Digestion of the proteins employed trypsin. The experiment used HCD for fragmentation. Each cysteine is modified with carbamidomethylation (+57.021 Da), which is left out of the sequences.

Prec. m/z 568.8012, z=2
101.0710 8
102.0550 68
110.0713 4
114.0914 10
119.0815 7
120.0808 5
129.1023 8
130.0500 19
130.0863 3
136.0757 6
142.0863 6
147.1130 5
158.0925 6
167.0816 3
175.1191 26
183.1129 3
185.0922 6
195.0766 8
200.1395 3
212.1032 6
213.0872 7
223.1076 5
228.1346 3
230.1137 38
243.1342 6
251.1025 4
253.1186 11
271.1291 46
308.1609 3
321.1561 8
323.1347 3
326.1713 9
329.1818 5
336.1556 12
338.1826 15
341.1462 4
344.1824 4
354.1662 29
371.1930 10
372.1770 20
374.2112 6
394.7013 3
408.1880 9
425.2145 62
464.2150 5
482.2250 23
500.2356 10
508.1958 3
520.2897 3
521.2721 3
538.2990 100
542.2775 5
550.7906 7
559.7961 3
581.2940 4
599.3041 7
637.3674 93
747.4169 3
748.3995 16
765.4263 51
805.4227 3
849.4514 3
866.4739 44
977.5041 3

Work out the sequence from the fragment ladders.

Charge 2+ and m/z 568.8012 put the neutral mass of the precursor at 1135.588 Da.

y-ion ladder, read starting at the C-terminus, from H2O plus a proton (19.018):
y1 175.1191: +156.1013 = R
y2 338.1826: +163.0635 = Y
y3 425.2145: +87.0319 = S
y4 538.2990: +113.0845 = L/I
y5 637.3674: +99.0684 = V
y6 765.4263: +128.0589 = Q
y7 866.4739: +101.0476 = T
From the last y ion up to MH+: 270.12 = residues left unassigned

Stepping through the b ions from the N-terminus, beginning from a proton (1.007):
b1 142.0863: +141.0790 = L/I with the terminal +27.99
b2 271.1291: +129.0428 = E
b3 372.1770: +101.0479 = T
b4 500.2356: +128.0586 = Q
b5 599.3041: +99.0685 = V

We match the spectrum to [+27.9949]-LETQVLSYR, calculated mass 1135.587 Da. The steps do not tell L from I, so the letters chosen there are not shown by the ladders.

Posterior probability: 0.90
Fragment ions: 538.30 (y4), 637.37 (y5), 102.06 (imm. E), 425.21 (y3), 765.43 (y6), 271.13 (b2), 866.47 (y7), 230.11 (internal TQ), 354.17 (b3-H2O), 175.12 (y1), 482.23 (b4-H2O), 372.18 (b3), 748.40 (y6-NH3), 338.18 (y2), 253.12 (b2-H2O), 114.09 (a1), 500.24 (b4), 408.19 (y3-NH3), 101.07 (imm. Q), 321.16 (y2-NH3), 599.30 (b5), 212.10 (internal TQ-H2O), 142.09 (b1), 374.21 (y6-H2O++), 158.09 (y1-NH3), 136.08 (imm. Y), 243.13 (a2), 223.11 (internal SY-CO), 329.18 (internal TQV), 581.29 (b5-H2O), 251.10 (internal SY), 344.18 (a3), 747.42 (y6-H2O), 228.13 (internal QV), 200.14 (internal QV-CO), 521.27 (y4-NH3), 520.29 (y4-H2O), 849.45 (y7-NH3), 977.50 (y8-H2O), 559.80 (precursor-H2O++)